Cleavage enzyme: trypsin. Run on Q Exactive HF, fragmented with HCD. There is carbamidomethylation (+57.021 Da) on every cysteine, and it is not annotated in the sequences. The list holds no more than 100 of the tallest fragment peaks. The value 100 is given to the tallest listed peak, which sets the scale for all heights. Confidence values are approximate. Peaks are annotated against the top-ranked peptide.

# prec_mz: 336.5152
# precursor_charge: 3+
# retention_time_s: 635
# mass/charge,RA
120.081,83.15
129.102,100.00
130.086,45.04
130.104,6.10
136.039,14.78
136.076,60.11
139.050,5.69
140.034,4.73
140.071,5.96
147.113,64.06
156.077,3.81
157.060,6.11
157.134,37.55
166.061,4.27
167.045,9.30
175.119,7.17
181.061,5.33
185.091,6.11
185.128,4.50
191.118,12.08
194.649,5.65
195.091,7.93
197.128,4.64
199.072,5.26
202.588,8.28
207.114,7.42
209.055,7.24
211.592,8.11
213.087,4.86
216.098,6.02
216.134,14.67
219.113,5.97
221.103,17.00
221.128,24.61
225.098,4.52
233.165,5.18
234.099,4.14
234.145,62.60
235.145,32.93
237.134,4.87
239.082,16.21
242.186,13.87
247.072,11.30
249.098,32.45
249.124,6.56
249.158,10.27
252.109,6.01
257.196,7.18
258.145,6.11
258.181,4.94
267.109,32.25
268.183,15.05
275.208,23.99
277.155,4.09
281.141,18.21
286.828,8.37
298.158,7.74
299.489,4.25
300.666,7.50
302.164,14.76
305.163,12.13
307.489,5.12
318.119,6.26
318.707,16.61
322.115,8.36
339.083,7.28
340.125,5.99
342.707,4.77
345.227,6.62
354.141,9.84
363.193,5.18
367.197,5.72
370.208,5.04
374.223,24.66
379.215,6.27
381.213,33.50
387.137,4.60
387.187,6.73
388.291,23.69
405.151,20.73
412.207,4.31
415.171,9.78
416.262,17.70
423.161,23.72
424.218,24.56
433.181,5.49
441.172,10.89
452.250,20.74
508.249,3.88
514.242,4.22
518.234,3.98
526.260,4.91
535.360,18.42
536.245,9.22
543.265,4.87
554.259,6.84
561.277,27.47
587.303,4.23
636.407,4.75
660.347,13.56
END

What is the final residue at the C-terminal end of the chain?
That is lysine (K).

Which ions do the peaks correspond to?
- 147.113: y1
- 367.197: y3
- 424.218: y4
- 561.277: y5
- 281.141: y5²⁺
- 660.347: y6
- 412.207: y7²⁺
- 185.128: b2
- 129.102: y1-H2O
- 130.086: y1-NH3
- 157.134: a2
- 252.109: int(HGG)
- 415.171: int(HGGY)
- 136.076: Imm-Y
- 130.104: y1-H2O M+1

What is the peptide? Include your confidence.
ALYVHGGYK, very strong, 99%

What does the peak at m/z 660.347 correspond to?
m/z 660.347 is due to y6, that is, the last 6 residues (VHGGYK), charge 1+.

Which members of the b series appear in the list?
b2.

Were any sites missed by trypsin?
No, none.

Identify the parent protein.
Attractin (ATRN, O75882), residues 513 to 521.